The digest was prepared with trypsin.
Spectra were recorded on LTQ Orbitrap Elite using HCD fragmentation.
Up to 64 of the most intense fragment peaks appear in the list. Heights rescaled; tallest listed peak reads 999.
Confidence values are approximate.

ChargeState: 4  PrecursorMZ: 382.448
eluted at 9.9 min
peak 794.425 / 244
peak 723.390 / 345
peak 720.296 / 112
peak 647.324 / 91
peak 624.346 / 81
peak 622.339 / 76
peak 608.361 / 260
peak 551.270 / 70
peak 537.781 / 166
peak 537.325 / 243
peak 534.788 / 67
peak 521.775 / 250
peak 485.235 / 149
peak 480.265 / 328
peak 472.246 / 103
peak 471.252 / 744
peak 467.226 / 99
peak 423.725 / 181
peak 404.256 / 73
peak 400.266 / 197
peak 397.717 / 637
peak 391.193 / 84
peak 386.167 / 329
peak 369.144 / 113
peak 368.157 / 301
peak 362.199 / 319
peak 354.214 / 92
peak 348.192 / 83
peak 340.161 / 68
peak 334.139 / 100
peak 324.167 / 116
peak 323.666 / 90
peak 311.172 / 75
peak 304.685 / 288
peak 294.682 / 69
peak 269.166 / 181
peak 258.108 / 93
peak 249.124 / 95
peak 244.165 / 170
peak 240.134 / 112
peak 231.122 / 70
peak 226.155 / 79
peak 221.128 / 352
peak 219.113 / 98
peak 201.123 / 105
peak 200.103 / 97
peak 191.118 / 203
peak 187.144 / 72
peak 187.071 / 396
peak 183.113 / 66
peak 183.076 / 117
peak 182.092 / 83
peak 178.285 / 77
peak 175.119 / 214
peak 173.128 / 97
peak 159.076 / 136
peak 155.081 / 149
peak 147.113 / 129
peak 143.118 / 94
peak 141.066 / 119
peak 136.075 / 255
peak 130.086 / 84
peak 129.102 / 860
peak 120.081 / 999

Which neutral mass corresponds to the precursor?
Using (m/z − 1.00728) × 4, the mass is 1525.763 Da.

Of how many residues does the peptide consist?
14 amino acid residues.

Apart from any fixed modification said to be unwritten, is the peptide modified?
No, nothing to report.

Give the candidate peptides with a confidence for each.
QAGEVTFADAHRPK
Conf.: 99%

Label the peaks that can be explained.
ion	m/z
y1	147.113
y2	244.165
y3	400.266
y4	537.325
y4 2+	269.166
y5	608.361
y5 2+	304.685
y6	723.390
y6 2+	362.199
y7	794.425
y7 2+	397.717
y8 2+	471.252
y9 2+	521.775
b2	200.103
b4	386.167
b5	485.235
y1-H2O	129.102
y1-NH3	130.086
y2-H2O	226.155
b2-H2O	182.092
b2-NH3	183.076
b4-H2O	368.157
b4-NH3	369.144
b5-H2O	467.226
int(GE-CO)	159.076
int(VT-CO)	173.128
int(VT-H2O)	183.113
int(GE)	187.071
int(FA-CO)	191.118
int(VT)	201.123
int(FA)	219.113
int(TF-CO)	221.128
int(TF)	249.124
int(AGE)	258.108
int(FAD)	334.139
int(VTF)	348.192
immonium F	120.081

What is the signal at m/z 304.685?
The peak at m/z 304.685 belongs to y5 2+, i.e. the last 5 residues (AHRPK), charge 2+.

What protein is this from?
Serine/arginine-rich splicing factor 5 (Srsf5, O35326), residues 130 to 143.